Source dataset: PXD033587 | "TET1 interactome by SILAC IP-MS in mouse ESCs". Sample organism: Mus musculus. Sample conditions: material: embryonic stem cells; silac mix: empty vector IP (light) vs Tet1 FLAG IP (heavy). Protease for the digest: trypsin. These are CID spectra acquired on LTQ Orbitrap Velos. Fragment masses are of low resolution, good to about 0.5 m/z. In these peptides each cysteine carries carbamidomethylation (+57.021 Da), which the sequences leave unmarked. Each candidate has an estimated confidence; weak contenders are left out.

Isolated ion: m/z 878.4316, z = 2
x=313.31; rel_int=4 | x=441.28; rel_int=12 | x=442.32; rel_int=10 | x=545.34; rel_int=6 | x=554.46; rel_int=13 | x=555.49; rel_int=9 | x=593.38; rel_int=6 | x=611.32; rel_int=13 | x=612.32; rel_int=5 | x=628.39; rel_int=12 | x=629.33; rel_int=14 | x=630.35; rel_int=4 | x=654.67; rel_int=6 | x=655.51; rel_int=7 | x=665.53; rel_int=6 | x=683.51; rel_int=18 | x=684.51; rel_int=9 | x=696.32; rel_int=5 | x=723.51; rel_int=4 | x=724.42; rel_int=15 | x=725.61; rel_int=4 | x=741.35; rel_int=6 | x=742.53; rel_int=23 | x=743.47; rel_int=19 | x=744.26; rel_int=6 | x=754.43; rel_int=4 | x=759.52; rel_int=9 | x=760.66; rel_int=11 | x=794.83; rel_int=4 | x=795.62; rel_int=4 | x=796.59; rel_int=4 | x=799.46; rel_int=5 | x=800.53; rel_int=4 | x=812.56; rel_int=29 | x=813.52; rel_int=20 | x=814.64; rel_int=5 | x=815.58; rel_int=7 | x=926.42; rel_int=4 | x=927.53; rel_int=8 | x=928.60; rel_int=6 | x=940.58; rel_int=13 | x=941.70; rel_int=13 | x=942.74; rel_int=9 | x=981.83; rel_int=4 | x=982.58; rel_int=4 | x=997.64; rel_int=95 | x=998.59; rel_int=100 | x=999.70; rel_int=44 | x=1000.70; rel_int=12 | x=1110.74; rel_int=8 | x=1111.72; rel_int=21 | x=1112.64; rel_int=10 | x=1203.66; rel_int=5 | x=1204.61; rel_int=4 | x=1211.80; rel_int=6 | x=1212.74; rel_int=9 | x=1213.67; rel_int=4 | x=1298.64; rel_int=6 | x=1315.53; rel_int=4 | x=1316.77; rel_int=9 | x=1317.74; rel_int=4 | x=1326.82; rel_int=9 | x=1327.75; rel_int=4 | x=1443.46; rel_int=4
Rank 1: LSDDNTIGQEEIQQR[+10.0083] - confident
Modifications: a heavy SILAC label on R15; Elemental formula: C64[13C]6H116N18[15N]4O30; Calculated monoisotopic mass: 1754.8310 Da; Matched intensity: 40%; Cleavages seen: 9 of 14; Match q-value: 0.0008; Organism: Mus musculus; Neutral mass: 1754.849 Da; Residues the ladder does not order: L1-N5, Q14-R15
Annotated peaks:
313.31	y2
441.28	y3
554.46	y4
683.51	y5
812.56	y6
940.58	y7
997.64	y8
1110.74	y9
1211.80	y10
545.34	b5
759.52	b7
665.53	y5-H2O
628.39	b6-H2O
629.33	b6-NH3
742.53	b7-NH3
799.46	b8-NH3
927.53	b9-NH3
1298.64	b12-NH3
630.35	b6-NH3 13C
684.51	y5 13C